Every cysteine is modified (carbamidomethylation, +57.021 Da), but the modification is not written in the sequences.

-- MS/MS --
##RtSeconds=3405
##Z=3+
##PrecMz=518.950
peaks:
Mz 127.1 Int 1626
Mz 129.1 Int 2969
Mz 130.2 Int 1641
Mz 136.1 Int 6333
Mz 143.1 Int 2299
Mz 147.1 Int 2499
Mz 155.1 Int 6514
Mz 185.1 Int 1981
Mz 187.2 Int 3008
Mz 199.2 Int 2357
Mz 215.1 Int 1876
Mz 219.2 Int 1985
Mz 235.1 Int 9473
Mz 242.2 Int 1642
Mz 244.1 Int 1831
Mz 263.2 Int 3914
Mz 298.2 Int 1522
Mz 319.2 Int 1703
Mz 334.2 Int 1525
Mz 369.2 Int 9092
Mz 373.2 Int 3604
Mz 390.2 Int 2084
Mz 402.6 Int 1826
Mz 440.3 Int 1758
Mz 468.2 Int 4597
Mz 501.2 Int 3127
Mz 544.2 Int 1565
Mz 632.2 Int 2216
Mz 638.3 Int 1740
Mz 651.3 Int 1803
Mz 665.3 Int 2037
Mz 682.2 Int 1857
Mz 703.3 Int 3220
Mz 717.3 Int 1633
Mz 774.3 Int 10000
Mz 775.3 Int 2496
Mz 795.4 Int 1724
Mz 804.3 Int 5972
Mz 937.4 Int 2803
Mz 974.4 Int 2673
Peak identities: 147.1 [y1 +K], 373.2 [y3 +PE], 187.2 [y3²⁺], 501.2 [y4 +K], 717.3 [y6 +TD], 804.3 [y7 +S], 402.6 [y7²⁺], 974.4 [y9 +GI], 544.2 [y10²⁺ +L], 651.3 [y12²⁺ +DV], 155.1 [b2 +[Delta:H(2)C(2)]-AG], 369.2 [b4 +VD], 185.1 [b4²⁺], 468.2 [b5 +V], 638.3 [b7 +LG], 129.1 [y1-H2O], 127.1 [a2], 440.3 [a5]
Best candidate: [Delta:H(2)C(2)]-AGVDVLGISTDKPEK
Certainty: fairly confident
Lower-ranked matches: n/a
Modified residues: an acetaldehyde adduct on the N-terminus | Calculated mass: 1553.8301 Da | Intensity explained: 47% | Bonds covered: 11 of 14 | Stretches of unproven order: A1-G2, T10-D11, P13-E14

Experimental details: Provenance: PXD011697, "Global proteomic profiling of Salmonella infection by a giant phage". The sample was prepared from Salmonella phage SPN3US. Conditions of this sample: material: cells; medium: M9CA medium with glucose. Digestion of the proteins employed trypsin. Acquisition was done on Orbitrap Fusion Lumos. Fragment tolerance: 0.5 m/z.